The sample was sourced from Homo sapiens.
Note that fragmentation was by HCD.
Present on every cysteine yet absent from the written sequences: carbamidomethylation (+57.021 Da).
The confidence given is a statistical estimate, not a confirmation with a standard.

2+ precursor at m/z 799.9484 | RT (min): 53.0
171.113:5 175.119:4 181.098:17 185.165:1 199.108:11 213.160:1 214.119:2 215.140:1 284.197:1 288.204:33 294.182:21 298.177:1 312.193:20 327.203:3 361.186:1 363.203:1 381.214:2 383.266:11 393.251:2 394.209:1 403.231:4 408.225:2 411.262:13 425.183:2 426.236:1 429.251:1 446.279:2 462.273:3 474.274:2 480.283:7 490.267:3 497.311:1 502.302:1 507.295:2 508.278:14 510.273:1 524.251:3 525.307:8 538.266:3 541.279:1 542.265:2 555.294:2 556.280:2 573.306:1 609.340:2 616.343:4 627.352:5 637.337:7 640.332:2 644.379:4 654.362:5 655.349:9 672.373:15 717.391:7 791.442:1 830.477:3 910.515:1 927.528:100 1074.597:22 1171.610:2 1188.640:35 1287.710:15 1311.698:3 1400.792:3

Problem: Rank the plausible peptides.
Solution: PTIVNFPITNVDLR (firm, 99%)

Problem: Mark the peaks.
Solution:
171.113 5 a2
175.119 4 y1
181.098 17 b2-H2O
185.165 1 int. IV-CO
199.108 11 b2
213.160 1 int. IV
214.119 2 int. VN
215.140 1 int. TI
284.197 1 a3
288.204 33 y2
294.182 21 b3-H2O
298.177 1 n/a
312.193 20 b3
327.203 3 int. IVN
361.186 1 int. VNF
363.203 1 n/a
381.214 2 n/a
383.266 11 a4
393.251 2 b4-H2O
394.209 1 n/a
403.231 4 y3
408.225 2 n/a
411.262 13 b4
425.183 2 n/a
426.236 1 int. PITN
429.251 1 n/a
446.279 2 n/a
462.273 3 n/a
474.274 2 int. IVNF
480.283 7 n/a
490.267 3 n/a
497.311 1 a5
502.302 1 y4
507.295 2 b5-H2O
508.278 14 b5-NH3
510.273 1 n/a
524.251 3 n/a
525.307 8 b5
538.266 3 n/a
541.279 1 n/a
542.265 2 n/a
555.294 2 n/a
556.280 2 n/a
573.306 1 n/a
609.340 2 n/a
616.343 4 y5
627.352 5 n/a
637.337 7 n/a
640.332 2 int. PITNVD
644.379 4 a6
654.362 5 b6-H2O
655.349 9 b6-NH3
672.373 15 b6
717.391 7 y6
791.442 1 parent-NH3 2+
830.477 3 y7
910.515 1 n/a
927.528 100 y8
1074.597 22 y9
1171.610 2 y10-NH3
1188.640 35 y10
1287.710 15 y11
1311.698 3 b12
1400.792 3 y12

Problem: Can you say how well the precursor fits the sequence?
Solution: That is an error of -0.3 ppm, since the calculated m/z is 799.9487.

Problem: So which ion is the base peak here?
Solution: m/z 927.528 is assigned as y8, that is, the last 8 residues (PITNVDLR), charge 1+.

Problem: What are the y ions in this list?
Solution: y1, y2, y3, y4, y5, y6, y7, y8, y9, y10, y11 and y12.

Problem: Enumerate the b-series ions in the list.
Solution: b2, b3, b4, b5, b6 and b12.